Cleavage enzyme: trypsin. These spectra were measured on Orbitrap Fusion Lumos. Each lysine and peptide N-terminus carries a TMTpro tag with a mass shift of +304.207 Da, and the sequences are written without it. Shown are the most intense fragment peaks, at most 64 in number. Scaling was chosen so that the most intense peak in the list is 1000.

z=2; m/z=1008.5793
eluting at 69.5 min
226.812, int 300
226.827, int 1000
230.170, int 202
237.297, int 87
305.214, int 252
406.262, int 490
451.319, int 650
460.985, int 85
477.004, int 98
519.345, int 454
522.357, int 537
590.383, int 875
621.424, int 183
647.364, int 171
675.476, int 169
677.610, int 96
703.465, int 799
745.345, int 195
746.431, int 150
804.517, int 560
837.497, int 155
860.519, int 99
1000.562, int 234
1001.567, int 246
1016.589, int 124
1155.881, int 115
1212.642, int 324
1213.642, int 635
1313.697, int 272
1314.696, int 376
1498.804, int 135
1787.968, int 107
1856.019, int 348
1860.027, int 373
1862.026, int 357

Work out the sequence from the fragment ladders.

A neutral mass of 2015.144 Da follows from the precursor at m/z 1008.5793 with charge 2+.

y fragments, read from the C-terminus, starting with one water and one proton (19.018):
y1 451.319: +432.301 = K(+304.21)
y2 522.357: +71.038 = A
y3 621.424: +99.067 = V
y5 837.497: +216.073 = a gap that could be D + T, or E + S
y6 1000.562: +163.065 = Y
y8 1212.642: +212.080 = a gap that could be D + P
y9 1313.697: +101.055 = T
Remainder from the last y ion to MH+: 702.45 = an open gap

b series, read from the N-terminus, beginning at a proton (1.007):
b1 406.262: +405.255 = T with the terminal +304.21
b2 519.345: +113.083 = L/I
b3 590.383: +71.038 = A
b4 703.465: +113.082 = L/I
b5 804.517: +101.052 = T
b7 1016.589: +212.072 = a gap that could be D + P

These steps get as far as TLALT[gap 212.072]Y[gap 216.073]VAK, leaving the gaps open. Each L may be isoleucine.

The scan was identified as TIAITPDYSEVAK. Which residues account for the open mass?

212.072 Da is PD, whose residues add up to 212.080.
216.073 Da is SE, whose residues add up to 216.075.
Total: 2015.144 Da calculated, 2015.144 Da from the precursor.

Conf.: 99%
Fragment assignments:
305.214 → intact tag
406.262 → b1
451.319 → y1
519.345 → b2
522.357 → y2
590.383 → b3
621.424 → y3
675.476 → a4
703.465 → b4
804.517 → b5
837.497 → y5
1000.562 → y6
1001.567 → y6 M+1
1016.589 → b7
1212.642 → y8
1313.697 → y9
1314.696 → y9 M+1